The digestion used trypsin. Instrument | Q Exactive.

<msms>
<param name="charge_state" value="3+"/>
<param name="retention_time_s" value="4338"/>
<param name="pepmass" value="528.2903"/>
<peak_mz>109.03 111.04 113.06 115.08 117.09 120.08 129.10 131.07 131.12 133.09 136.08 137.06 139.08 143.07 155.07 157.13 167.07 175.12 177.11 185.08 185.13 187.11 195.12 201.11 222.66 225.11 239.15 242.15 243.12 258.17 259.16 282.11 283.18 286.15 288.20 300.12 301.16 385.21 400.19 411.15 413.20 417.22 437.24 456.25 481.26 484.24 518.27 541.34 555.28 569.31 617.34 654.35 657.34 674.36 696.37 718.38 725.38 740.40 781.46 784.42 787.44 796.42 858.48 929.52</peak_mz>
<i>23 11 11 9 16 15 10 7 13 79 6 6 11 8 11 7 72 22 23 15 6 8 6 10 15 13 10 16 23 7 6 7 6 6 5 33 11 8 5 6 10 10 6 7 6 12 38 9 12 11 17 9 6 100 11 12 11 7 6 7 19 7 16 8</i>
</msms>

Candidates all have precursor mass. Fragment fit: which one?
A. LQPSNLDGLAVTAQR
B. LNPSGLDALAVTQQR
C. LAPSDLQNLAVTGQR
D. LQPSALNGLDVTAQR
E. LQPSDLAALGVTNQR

Option E: LQPSDLAALGVTNQR. Matches (b and y ions) = 2 for A, 1 for B, 5 for C, 2 for D and 12 for E.

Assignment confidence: very high
What each peak is: 175.12 -> y1; 417.22 -> y3; 518.27 -> y4; 617.34 -> y5; 674.36 -> y6; 787.44 -> y7; 858.48 -> y8; 929.52 -> y9; 242.15 -> b2; 654.35 -> b6; 725.38 -> b7; 796.42 -> b8; 286.15 -> y2-NH3; 400.19 -> y3-NH3; 657.34 -> y6-NH3; 282.11 -> int. PSD-H2O; 300.12 -> int. PSD; 413.20 -> int. PSDL; 484.24 -> int. PSDLA; 555.28 -> int. PSDLAA